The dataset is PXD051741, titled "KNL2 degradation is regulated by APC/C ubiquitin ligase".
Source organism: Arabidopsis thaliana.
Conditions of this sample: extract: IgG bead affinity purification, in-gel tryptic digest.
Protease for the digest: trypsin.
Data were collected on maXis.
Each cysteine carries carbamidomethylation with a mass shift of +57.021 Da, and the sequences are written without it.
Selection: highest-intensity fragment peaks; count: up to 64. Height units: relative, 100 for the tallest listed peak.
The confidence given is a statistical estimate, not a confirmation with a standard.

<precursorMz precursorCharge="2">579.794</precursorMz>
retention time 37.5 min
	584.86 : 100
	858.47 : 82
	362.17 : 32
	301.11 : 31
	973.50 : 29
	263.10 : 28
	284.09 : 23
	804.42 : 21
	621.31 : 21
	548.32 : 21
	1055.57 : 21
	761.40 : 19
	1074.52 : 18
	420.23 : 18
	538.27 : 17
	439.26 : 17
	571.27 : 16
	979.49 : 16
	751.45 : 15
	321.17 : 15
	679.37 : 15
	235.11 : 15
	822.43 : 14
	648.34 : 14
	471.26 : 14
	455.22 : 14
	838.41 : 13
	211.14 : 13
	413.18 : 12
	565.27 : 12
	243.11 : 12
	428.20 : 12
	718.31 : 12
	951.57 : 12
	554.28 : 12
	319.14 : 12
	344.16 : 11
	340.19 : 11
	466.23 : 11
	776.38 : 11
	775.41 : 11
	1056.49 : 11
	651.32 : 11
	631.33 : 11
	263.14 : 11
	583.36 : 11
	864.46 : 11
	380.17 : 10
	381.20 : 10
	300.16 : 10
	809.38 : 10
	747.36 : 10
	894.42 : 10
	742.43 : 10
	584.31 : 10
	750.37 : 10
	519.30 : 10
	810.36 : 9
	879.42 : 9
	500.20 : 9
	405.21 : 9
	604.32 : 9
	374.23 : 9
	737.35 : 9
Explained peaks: 858.47: y8; 301.11: b3; 973.50: y9; 284.09: b3-NH3; 420.23: y4; 648.34: y6; 519.30: y5
Potential peptides:
#1 GQDPLEVMAAK: near certain
Mods: none
Molecular formula: C49H83N13O17S
Theoretical neutral mass: 1157.5751 Da
Matched intensity: 20%
Bond coverage: 5 of 10
Measured neutral mass: 1157.573 Da